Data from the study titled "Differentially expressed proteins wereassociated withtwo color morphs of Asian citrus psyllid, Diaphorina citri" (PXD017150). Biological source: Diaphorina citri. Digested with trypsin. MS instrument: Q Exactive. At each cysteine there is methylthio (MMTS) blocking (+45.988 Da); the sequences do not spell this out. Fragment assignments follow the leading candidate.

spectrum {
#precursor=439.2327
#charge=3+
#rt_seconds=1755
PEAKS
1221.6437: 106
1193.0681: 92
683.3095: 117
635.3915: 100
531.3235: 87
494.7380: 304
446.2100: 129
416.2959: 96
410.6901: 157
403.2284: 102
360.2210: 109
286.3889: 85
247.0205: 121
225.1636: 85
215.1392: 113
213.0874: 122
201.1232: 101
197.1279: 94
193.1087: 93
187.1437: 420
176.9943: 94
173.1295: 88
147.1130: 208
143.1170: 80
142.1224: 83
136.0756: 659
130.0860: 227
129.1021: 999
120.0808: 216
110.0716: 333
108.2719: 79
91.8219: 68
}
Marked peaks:
110.0716: imm H
129.1021: y_1-18
130.0860: y_1-17
136.0756: imm Y
147.1130: y_1
187.1437: a_2
197.1279: b_2-18
215.1392: b_2
410.6901: y_7^2+
446.2100: y_8^2+
494.7380: y_9^2+
683.3095: y_6
Potential peptides:
1. ITIPAHMAYGNK (firm)
Molecular formula: C59H94N16O16S
Precursor error: +0.6 ppm
Protein match: peptidylprolyl isomerase (LOC103515618, A0A3Q0JBE1)
Taxon: Diaphorina citri